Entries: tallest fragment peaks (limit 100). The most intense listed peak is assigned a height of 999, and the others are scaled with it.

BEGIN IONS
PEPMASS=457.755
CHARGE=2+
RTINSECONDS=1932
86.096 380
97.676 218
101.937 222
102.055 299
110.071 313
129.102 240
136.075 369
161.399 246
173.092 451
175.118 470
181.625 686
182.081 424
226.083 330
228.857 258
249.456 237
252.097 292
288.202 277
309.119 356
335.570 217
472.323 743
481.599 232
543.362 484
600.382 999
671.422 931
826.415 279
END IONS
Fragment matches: 175.12 -> y1, 288.20 -> y2, 472.32 -> y4, 543.36 -> y5, 600.38 -> y6, 671.42 -> y7, 226.08 -> b2-H2O, 102.06 -> a1, 86.10 -> immonium L/I
Proposed peptide: ENAGAALIR, probability 99%
Monoisotopic mass: 913.4981 Da | Explained intensity: 49% | Bonds covered: 6 of 8 | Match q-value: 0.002 | Precursor neutral mass: 913.495 Da | Specificity: one end was not made by the enzyme | Stretches of unproven order: E1-N2, A6-L7

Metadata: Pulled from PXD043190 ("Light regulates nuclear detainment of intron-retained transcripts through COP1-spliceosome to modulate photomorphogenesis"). The biological material was derived from Arabidopsis thaliana. Protein cleavage by trypsin. The instrument in this experiment was Orbitrap Fusion; ions were fragmented by HCD.